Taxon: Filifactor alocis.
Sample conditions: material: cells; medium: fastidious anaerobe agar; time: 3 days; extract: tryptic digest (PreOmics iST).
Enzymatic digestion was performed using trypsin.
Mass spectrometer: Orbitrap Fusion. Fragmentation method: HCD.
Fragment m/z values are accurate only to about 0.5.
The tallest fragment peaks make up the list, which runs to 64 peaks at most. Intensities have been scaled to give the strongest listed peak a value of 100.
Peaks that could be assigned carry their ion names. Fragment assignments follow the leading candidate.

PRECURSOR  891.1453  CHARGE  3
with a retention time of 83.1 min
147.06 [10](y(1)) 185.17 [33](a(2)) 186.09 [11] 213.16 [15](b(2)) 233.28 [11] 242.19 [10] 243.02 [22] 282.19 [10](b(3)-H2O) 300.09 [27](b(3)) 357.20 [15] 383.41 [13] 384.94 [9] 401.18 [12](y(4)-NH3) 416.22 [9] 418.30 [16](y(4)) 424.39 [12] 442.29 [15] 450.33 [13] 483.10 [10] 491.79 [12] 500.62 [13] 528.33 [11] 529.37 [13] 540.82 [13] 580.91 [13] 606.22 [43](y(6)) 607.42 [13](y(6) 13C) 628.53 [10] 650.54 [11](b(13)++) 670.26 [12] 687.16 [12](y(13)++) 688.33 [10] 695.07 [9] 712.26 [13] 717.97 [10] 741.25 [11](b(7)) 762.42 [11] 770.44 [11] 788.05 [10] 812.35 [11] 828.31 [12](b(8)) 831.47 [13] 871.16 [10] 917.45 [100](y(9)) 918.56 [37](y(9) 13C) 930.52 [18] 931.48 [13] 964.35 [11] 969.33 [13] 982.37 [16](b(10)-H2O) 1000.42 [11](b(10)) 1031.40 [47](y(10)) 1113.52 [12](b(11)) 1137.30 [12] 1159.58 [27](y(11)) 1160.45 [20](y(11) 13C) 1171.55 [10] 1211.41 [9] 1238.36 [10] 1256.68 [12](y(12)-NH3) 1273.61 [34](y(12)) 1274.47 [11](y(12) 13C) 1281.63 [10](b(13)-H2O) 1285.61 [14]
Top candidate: VISLQAESTAIDAVNQNPTISTSLAK, near certain, 99%
Modified residues: none
Calculated mass: 2670.4076 Da
Error: +2.4 ppm
Matched intensity: 55%
Bond coverage: 14 of 25
Protein: ABC transporter, substrate-binding protein, family 3 (HMPREF0389_00888, D6GQB3)
Location: 144-169
Precursor neutral mass: 2670.414 Da
Order not fixed by the main ion series: V1-I2, L4-E7, T9-A10, D12-A13, P18-I20, S21-T22, S23-A25